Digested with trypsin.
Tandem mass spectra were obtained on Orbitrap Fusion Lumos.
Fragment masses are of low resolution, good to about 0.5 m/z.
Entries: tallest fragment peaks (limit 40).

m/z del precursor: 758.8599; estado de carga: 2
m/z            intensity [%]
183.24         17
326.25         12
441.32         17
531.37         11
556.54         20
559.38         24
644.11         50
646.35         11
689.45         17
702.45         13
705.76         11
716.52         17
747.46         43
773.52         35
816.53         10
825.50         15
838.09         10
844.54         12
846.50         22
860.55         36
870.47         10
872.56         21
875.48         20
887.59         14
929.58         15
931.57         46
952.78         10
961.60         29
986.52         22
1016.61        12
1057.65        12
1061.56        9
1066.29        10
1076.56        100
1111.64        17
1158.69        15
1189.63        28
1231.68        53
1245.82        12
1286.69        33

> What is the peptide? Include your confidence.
{"ETPIDDVTDDQLR": "99%"}

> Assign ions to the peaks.
441.32 = b4 | 531.37 = y4 | 556.54 = b5 | 644.11 = y11 2+ | 646.35 = y5 | 747.46 = y6 | 846.50 = y7 | 961.60 = y8 | 986.52 = b9 | 1076.56 = y9 | 1189.63 = y10 | 1286.69 = y11

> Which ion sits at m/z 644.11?
The m/z 644.11 peak is y11 2+, meaning the last 11 residues (PIDDVTDDQLR), charge 2+.

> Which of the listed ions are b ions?
b4, b5 and b9.